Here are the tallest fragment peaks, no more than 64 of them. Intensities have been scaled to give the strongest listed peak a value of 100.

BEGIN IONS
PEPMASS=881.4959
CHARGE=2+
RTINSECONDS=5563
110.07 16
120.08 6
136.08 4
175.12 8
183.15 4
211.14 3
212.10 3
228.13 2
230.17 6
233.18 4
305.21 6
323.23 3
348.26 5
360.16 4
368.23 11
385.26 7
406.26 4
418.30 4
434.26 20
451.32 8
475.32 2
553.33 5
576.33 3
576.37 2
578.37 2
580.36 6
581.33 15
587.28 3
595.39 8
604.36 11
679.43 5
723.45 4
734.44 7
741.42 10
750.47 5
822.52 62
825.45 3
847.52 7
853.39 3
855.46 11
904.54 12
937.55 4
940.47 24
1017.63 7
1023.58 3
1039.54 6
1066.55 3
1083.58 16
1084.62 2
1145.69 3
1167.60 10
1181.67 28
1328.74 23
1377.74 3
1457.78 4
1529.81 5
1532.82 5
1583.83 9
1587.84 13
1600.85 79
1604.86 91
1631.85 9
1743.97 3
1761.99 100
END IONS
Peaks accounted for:
y1 +R: 175.12
y3 +PL: 385.26
y5 +PI: 595.39
y6 +Q: 723.45
y7 +V: 822.52
y8 +D: 937.55
y9 +F: 1084.62
y10 +P: 1181.67
y11 +F: 1328.74
b1 +(tmtpro)-E: 434.26
b2 +F: 581.33
b4 +PF: 825.45
b5 +D: 940.47
b6 +V: 1039.54
b7 +Q: 1167.60
b9 +PI: 1377.74
y3-17: 368.23
y5-17: 578.37
a1: 406.26
a2: 553.33
prec: 1761.99
internal PFD: 360.16
internal PFDVQ: 587.28
immonium F: 120.08
tag ion: 305.21
Suggested sequence: (tmtpro)-EFPFDVQPIPLR 99%
Molecular formula: C78[13C]7H129N17[15N]2O21 | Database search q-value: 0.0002 | Precursor neutral mass: 1760.977 Da

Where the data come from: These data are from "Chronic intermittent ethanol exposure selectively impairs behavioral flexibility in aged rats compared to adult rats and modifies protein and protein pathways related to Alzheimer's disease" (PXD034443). The sample derives from Rattus norvegicus. Sample details: material: hippocampus; time: aged (70 weeks old at start); tmt mix: ethanol gavage and water gavage rats; fraction: 6. Proteolysis: trypsin. Instrument = Q Exactive HF.